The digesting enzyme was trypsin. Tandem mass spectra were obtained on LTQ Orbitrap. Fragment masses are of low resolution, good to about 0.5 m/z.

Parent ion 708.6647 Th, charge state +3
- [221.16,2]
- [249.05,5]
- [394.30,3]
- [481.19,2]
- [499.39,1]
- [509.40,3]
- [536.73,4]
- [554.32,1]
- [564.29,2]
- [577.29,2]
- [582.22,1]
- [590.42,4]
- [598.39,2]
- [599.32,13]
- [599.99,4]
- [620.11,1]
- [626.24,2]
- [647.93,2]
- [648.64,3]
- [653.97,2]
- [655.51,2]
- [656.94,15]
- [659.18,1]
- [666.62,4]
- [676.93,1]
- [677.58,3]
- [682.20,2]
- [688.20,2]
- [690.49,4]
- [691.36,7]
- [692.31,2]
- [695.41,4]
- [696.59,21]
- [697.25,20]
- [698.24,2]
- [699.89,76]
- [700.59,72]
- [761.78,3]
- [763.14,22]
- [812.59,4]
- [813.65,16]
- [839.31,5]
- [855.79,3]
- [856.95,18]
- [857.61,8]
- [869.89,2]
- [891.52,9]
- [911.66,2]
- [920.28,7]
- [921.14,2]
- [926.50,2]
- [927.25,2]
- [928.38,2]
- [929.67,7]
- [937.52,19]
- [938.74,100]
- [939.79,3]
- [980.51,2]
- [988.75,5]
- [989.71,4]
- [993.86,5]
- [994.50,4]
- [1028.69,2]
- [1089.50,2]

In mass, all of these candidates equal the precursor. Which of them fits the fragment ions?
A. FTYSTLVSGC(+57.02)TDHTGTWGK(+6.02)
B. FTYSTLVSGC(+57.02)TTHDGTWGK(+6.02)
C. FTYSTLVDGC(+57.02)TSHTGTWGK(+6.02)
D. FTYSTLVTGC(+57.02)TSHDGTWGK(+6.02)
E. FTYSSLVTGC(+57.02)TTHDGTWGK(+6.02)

C: FTYSTLVDGC(+57.02)TSHTGTWGK(+6.02).

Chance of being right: 0.99
Explained peaks: y6 at 655.51; y11++ at 599.32; y12++ +D at 656.94; y14++ +LV at 763.14; y15++ +T at 813.65; y16++ +S at 856.95; y17++ +Y at 938.74; b7 at 812.59; y13-H2O++ at 697.25; b6-H2O at 695.41; a2 at 221.16